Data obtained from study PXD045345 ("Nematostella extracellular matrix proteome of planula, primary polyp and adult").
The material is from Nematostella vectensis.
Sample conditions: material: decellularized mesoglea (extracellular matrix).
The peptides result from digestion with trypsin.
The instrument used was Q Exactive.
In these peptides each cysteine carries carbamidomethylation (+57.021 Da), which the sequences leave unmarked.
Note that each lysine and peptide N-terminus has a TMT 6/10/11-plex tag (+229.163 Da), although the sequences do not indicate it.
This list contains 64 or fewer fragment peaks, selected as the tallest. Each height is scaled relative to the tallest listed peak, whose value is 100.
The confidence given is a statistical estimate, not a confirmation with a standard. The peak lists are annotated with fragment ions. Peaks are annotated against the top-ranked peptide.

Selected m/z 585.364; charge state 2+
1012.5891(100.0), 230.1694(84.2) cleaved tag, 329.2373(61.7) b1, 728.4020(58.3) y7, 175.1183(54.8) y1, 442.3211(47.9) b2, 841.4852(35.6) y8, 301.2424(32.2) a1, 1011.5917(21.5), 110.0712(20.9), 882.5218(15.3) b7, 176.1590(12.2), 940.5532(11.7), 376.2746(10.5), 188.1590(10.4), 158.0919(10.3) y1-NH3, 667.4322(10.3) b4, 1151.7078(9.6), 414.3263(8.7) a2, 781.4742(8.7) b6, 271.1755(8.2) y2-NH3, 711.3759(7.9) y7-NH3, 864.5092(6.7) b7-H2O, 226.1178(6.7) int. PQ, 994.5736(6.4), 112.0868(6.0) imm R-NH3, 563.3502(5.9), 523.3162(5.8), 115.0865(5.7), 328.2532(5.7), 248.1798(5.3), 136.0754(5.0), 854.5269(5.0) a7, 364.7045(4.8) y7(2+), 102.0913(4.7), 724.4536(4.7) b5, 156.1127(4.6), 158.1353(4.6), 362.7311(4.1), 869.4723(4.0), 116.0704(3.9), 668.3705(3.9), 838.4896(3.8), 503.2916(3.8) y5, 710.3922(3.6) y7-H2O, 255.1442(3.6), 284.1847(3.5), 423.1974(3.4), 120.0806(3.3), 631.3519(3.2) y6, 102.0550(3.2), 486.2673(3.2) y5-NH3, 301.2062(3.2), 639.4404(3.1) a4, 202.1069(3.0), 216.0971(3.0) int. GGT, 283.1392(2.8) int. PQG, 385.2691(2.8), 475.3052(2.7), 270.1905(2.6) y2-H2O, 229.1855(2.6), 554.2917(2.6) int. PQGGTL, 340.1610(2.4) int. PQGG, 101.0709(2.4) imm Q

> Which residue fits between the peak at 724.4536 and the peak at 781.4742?
A gap of 57.0206 fits glycine (G), residue mass 57.0215.

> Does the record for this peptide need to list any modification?
No, none.

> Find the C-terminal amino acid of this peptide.
R, that is, arginine.

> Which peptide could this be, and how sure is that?
VLPQGGTLR - 0.99